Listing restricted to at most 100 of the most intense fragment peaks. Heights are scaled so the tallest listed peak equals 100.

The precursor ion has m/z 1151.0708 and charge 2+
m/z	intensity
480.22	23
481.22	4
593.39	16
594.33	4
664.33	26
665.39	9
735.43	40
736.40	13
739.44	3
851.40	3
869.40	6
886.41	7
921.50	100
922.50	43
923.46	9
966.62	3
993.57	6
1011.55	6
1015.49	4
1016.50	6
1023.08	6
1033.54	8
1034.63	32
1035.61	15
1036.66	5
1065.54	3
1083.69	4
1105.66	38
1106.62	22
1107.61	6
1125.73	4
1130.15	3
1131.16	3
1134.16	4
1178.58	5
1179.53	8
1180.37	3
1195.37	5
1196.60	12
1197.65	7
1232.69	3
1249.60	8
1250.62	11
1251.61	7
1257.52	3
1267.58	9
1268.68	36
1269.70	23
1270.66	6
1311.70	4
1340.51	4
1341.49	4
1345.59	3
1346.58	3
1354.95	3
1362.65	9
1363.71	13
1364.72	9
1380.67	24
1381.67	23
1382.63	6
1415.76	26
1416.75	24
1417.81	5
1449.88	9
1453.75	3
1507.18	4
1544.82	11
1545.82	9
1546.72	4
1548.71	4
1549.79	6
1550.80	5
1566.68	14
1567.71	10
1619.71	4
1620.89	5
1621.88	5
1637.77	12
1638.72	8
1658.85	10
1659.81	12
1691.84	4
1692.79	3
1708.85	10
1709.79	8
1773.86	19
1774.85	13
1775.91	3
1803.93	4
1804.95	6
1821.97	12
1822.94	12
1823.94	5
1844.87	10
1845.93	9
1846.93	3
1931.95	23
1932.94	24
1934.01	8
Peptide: GQAISADNEFYAIWAALGFTR, 99%
Theoretical neutral mass: 2300.1226 Da; Mass error: +1.9 ppm; Matched intensity: 86%; Bond coverage: 15 of 20; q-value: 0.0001; From protein: ATP-dependent Clp protease proteolytic subunit (CHLRE_14g619100v5, A0A2K3CXW8); Location: 249-269; Species: Chlamydomonas reinhardtii; Measured neutral mass: 2300.127 Da; Residues whose order the peaks leave open: G1-A3, G18-R21
Fragment annotation: y4 (480.22); y4+i (481.22); y5 (593.39); y5+i (594.33); y6 (664.33); y6+i (665.39); y7 (735.43); y7+i (736.40); b8-H2O (739.44); b9-NH3 (869.40); b9 (886.41); y8 (921.50); y8+i (922.50); y17(2+) (966.62); b10-H2O (1015.49); y18(2+) (1023.08); b10 (1033.54); y9 (1034.63); y9+i (1035.61); y10 (1105.66); y10+i (1106.62); b11-H2O (1178.58); b11-NH3 (1179.53); b11-NH3+i (1180.37); b11 (1196.60); b11+i (1197.65); b12-H2O (1249.60); b12-NH3 or y11-H2O (1250.62); b12 (1267.58); y11 (1268.68); y11+i (1269.70); b13-H2O (1362.65); b13-NH3 (1363.71); b13-NH3+i (1364.72); b13 (1380.67); b13+i (1381.67); y12 (1415.76); y12+i (1416.75); y13 (1544.82); y13+i (1545.82); b14-H2O (1548.71); b14-NH3 (1549.79); b14-NH3+i (1550.80); b14 (1566.68); b14+i (1567.71); b15-H2O (1619.71); b15-NH3 (1620.89); b15-NH3+i (1621.88); b15 (1637.77); b15+i (1638.72); y14 (1658.85); y14+i (1659.81); b16-NH3 (1691.84); b16-NH3+i (1692.79); b16 (1708.85); b16+i (1709.79); y15 (1773.86); y15+i (1774.85); b17-H2O (1803.93); b17-NH3 (1804.95); b17 (1821.97); b17+i (1822.94); y16 (1844.87); y16+i (1845.93); y17 (1931.95); y17+i (1932.94)

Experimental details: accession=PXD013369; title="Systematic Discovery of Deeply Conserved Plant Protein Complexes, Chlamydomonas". Biological source: Chlamydomonas reinhardtii. Sample conditions: run type: fraction series; material: whole cells; fraction: 50. Enzyme used for proteolysis: trypsin. The fragmentation method was CID. The fragment scans are low resolution (about ±0.5 m/z).